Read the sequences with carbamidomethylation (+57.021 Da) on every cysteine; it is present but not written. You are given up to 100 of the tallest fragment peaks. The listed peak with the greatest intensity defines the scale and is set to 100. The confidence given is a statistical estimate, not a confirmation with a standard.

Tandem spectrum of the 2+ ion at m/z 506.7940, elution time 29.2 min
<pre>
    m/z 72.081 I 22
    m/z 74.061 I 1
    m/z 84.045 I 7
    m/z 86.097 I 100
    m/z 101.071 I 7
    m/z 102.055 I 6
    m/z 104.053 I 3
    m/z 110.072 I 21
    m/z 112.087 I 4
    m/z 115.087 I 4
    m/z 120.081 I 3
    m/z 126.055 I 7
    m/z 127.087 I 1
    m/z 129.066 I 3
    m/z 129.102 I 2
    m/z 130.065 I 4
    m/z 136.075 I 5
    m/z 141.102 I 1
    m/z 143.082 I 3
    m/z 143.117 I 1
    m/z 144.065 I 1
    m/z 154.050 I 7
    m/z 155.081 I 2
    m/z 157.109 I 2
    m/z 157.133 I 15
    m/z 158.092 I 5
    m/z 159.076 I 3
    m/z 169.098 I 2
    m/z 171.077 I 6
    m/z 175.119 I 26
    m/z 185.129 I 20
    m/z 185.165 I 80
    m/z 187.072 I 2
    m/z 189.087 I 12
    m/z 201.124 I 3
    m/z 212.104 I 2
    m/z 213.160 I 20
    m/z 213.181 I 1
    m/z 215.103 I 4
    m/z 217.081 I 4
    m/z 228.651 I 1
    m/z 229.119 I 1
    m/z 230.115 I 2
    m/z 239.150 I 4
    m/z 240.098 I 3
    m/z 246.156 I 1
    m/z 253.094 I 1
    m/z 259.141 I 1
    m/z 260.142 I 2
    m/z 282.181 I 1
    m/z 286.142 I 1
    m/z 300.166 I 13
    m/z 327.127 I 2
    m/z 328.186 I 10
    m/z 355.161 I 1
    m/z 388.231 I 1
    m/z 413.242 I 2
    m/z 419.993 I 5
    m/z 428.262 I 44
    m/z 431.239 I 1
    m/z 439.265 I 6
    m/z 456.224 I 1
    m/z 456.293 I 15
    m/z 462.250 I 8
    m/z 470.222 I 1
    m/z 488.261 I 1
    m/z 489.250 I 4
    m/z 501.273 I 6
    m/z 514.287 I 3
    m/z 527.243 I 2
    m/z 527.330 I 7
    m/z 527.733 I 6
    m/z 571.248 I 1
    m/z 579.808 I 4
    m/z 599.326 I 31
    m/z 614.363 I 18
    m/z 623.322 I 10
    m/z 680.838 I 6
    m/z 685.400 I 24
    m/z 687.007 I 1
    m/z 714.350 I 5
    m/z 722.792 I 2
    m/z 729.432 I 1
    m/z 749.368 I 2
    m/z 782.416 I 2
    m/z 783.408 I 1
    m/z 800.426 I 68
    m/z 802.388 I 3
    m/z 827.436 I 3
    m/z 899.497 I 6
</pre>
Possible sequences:
1. IVDASAPLAR | 99%
Modified residues: none | Molecular formula: C44H77N13O14 | Mass error: +2.1 ppm | Matched intensity: 61% | Bond coverage: 8 of 9 | Protein match: DAGKc domain-containing protein (FRAAL5054, Q0RFP7) | Organism: Frankia alni | Order taken from the database: P7-L8
Peak assignments: imm V at 72.081, imm L/I at 86.097, imm R-NH3 at 112.087, internal-AP-CO at 141.102, y1-H2O at 157.109, internal-LA-CO at 157.133, y1-NH3 at 158.092, internal-AS at 159.076, internal-AP at 169.098, y1 at 175.119, internal-LA at 185.129, a2 at 185.165, internal-DA at 187.072, internal-ASA-H2O at 212.104, b2 at 213.160, internal-VD at 215.103, internal-ASA at 230.115, y2 at 246.156, internal-APL at 282.181, internal-VDA at 286.142, b3 at 328.186, y4-NH3 at 439.265, y4 at 456.293, y5 at 527.330, y6 at 614.363, y7 at 685.400, y8-H2O at 782.416, y8 at 800.426, y9 at 899.497

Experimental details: Biological source: Frankia alni ACN14a. Enzyme: trypsin. Data acquired on Q Exactive.